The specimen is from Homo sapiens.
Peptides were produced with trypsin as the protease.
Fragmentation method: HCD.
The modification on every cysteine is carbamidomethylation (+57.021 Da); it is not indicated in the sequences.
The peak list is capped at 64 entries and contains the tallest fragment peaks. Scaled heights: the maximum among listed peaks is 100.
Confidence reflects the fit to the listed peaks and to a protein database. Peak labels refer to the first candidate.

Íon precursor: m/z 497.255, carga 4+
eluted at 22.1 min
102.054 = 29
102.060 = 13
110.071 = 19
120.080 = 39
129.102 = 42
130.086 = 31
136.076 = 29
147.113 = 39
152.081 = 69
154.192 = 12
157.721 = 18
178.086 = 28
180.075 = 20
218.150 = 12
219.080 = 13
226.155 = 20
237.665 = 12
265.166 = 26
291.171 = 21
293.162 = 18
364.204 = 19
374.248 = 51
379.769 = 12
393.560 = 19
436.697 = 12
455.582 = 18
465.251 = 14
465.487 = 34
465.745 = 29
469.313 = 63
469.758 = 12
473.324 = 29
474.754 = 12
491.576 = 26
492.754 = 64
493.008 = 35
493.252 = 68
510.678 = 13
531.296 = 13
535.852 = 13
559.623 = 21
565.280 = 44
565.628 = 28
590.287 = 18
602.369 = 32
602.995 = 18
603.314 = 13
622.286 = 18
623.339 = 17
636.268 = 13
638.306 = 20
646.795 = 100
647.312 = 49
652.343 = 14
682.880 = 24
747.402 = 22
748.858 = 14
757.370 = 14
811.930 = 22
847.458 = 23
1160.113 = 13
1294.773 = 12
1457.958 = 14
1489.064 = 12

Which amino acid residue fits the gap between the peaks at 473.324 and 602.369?
With a residue mass of 129.043, glutamate (E) matches the gap of 129.045.

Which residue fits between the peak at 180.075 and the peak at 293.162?
With a residue mass of 113.084, leucine or isoleucine (L/I) matches the gap of 113.087.

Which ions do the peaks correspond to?
102.054: E immonium, 110.071: H immonium, 129.102: y1-H2O, 130.086: y1-NH3, 136.076: Y immonium, 147.113: y1, 152.081: a1, 180.075: b1, 265.166: a2, 293.162: b2, 364.204: b3, 374.248: y3, 393.560: y9+++, 455.582: y11+++, 473.324: y4, 492.754: precursor-H2O++++, 493.008: precursor-NH3++++, 565.280: y14+++, 602.369: y5, 622.286: b5, 682.880: y11++, 747.402: y12++

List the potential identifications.
[Acetyl]-HIAEEADRKYEEVARK [99%]

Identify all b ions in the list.
b1, b2, b3 and b5.

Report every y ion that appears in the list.
y1, y3, y4, y5, y9, y11, y12 and y14.

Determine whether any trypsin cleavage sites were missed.
Missed after R8, K9 and R15; count 3.